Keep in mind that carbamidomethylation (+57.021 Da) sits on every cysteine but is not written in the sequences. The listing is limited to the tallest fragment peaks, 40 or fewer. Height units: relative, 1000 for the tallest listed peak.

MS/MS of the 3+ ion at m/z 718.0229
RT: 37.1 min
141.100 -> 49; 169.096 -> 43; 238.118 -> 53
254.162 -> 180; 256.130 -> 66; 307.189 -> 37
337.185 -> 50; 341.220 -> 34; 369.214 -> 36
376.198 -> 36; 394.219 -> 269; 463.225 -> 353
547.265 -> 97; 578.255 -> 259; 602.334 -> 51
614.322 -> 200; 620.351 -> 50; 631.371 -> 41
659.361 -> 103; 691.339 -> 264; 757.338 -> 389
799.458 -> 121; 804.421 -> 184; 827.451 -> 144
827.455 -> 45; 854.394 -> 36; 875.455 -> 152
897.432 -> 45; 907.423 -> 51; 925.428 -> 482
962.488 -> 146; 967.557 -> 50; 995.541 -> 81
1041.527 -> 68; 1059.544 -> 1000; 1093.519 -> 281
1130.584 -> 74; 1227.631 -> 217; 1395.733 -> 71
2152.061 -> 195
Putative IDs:
1. RPAS[Phospho]PPAPAPAPSALLDSSNR, probability 0.99
Theoretical neutral mass: 2151.0474 Da | Share of listed intensity explained: 93% | Residues whose order the peaks leave open: R1-P2, A3-A7, S19-R21
Fragment assignments: 169.096 (internal PA) | 238.118 (internal APS-H2O) | 254.162 (b2) | 256.130 (internal APS) | 307.189 (b3-H2O) | 337.185 (internal PAPA) | 369.214 (internal PSAL) | 376.198 (y3) | 394.219 (b4-H3PO4) | 463.225 (y4) | 547.265 (b11 2+) | 578.255 (y5) | 614.322 (y12 2+) | 659.361 (b7-H3PO4) | 691.339 (y6) | 757.338 (b7) | 804.421 (y7) | 827.451 (b9-H3PO4) | 854.394 (b8) | 875.455 (y8) | 897.432 (a9) | 907.423 (b9-H2O) | 925.428 (b9) | 962.488 (y9) | 995.541 (b11-H3PO4) | 1041.527 (y10-H2O) | 1059.544 (y10) | 1093.519 (b11) | 1130.584 (y11) | 1227.631 (y12) | 1395.733 (y14) | 2152.061 (parent)

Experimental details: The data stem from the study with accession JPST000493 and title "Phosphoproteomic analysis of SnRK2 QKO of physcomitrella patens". The digesting enzyme was trypsin. The experiment used TripleTOF 5600 as its mass spectrometer.